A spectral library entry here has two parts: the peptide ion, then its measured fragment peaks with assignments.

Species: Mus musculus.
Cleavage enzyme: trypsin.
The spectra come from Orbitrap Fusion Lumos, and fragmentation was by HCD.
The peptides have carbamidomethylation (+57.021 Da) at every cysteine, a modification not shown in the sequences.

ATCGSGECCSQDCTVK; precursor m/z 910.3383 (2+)
133.043;50[immonium C(cam)] 142.133;13 147.113;29[y1]
167.871;17 178.261;77 229.523;18
229.554;16 238.165;23 246.181;27[y2]
305.092;35[int. CGS] 315.112;47[b3-H2O] 347.227;23[y3]
507.262;48[y4] 622.280;24[y5] 750.349;33[y6]
824.799;29 837.375;49[y7] 997.414;56[y8]
1157.442;100[y9] 1286.477;39[y10] 1343.507;79[y11]
1430.530;42[y12] 1437.054;27 1487.550;77[y13]
Confidence: very high, 99%

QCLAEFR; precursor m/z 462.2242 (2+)
120.081;2[immonium F] 129.066;4 129.102;3
136.076;2 146.092;1 147.113;2
149.045;5 157.133;2 167.055;5
173.129;2 175.119;5[y1] 178.053;1
178.254;2 178.272;1 223.063;2
225.043;2 232.005;1 234.003;1
243.091;2 244.074;3 249.988;4
250.018;2 251.984;5 252.013;2
268.000;2 269.996;2 271.086;2[b2-H2O]
272.070;7[b2-NH3] 273.987;3 275.984;3
276.167;1 283.957;2 289.095;1[b2]
301.965;1 322.187;11[y2] 341.017;13
341.966;1 342.996;2 343.976;3
349.987;2 351.983;10 356.205;3
358.987;1 359.028;100 367.978;2
369.736;2 385.153;2[b3-NH3] 385.989;2
400.018;2 403.230;1 419.241;4
425.964;4 429.089;56 443.976;16
445.118;7 451.229;6[y3] 453.218;18[parent-H2O++]
456.195;1[b4-NH3] 484.251;1 487.243;1
505.766;2 522.266;14[y4] 532.286;1
563.288;1 566.294;3 577.805;1
584.249;3[b5-H2O] 591.300;4 601.403;2
608.283;1 620.309;1 625.811;4
635.352;12[y5] 752.364;1 764.377;1
795.380;2[y6] 809.368;2
Confidence: very high, 99%